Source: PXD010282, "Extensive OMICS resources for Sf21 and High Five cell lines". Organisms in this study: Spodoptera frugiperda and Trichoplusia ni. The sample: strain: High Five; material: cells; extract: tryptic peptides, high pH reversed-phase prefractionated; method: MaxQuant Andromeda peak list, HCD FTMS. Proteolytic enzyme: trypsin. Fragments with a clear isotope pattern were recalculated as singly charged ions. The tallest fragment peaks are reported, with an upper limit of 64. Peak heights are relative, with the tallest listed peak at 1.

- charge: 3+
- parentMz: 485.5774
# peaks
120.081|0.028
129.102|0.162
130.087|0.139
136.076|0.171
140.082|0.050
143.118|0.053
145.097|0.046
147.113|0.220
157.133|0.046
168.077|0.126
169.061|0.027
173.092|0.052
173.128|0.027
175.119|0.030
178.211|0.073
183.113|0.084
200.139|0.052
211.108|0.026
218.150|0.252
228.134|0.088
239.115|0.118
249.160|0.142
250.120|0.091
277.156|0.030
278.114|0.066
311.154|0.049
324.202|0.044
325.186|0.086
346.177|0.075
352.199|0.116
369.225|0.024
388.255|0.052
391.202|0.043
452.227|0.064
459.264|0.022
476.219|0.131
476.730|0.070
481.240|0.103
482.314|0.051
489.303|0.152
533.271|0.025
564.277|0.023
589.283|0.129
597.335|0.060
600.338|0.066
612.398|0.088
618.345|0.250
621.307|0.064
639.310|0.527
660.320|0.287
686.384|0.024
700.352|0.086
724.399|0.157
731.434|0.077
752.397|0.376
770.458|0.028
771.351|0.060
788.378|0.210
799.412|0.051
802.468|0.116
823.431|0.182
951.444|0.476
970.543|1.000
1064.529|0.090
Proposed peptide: LNYIYQAHNYR, probability 99%
PTMs: none | Bonds covered: 8 of 10 | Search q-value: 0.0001 | Protein match: 4F2 cell-surface antigen heavy chain-like isoform X1 (LOC113506918, A0A7E5WXJ6) | Location: 232-242 | Precursor neutral mass: 1453.710 Da | Order taken from the database: L1-N2, N9-Y10
Peaks accounted for:
136.076: immonium Y
175.119: y1
200.139: a2
211.108: b2-NH3
228.134: b2
391.202: b3
452.227: y3
476.219: y7²⁺
589.283: y4
660.320: y5
771.351: y6-NH3
788.378: y6
951.444: y7
1064.529: y8